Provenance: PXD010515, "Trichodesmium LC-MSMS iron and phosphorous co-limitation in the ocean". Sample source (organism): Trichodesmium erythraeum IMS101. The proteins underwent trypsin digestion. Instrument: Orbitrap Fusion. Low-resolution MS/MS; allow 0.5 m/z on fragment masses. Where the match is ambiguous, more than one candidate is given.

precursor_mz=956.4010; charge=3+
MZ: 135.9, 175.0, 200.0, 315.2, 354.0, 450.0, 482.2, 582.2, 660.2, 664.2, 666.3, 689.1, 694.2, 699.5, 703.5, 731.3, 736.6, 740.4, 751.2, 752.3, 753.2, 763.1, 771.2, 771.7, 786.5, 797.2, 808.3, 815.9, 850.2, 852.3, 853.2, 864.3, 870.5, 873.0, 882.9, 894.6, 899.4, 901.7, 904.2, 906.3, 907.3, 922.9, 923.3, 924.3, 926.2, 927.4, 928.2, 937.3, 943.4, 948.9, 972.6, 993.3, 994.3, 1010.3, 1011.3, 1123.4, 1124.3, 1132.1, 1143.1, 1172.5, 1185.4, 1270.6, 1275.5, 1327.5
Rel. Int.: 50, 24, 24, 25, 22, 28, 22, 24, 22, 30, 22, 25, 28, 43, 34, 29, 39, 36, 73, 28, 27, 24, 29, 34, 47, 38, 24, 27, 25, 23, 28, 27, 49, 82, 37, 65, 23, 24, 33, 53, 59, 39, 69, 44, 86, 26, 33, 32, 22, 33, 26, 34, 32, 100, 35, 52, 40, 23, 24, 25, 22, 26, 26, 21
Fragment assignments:
175.0 y(1)+ +R
664.2 y(5)+
751.2 y(6)+ +S
852.3 y(7)+ +T
923.3 y(8)+ +A
1010.3 y(9)+ +S
1123.4 y(10)+ +L
1270.6 y(11)+ +F
1327.5 y(12)+ +G
482.2 b(5)+
797.2 b(7)+ +WE
928.2 b(8)+ +M
689.1 b(12)++
771.2 b(13)++ +Y
873.0 b(15)++ +GF
864.3 b(15)-NH3++ or b(15)-H2O++
135.9 immonium Y
752.3 y(6)+ M+1
924.3 y(8)+ M+1
1011.3 y(9)+ M+1
1124.3 y(10)+ M+1
Leading candidate: HSADAWEMYGDNYGFLSATSPTMC[+57.0215]R, confident
PTMs: carbamidomethylation on C24
Bonds covered: 13 of 24
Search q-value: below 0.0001
Neutral mass: 2866.181 Da
Order not fixed by the main ion series: H1-A5, W6-E7, Y9-N12, P21-C24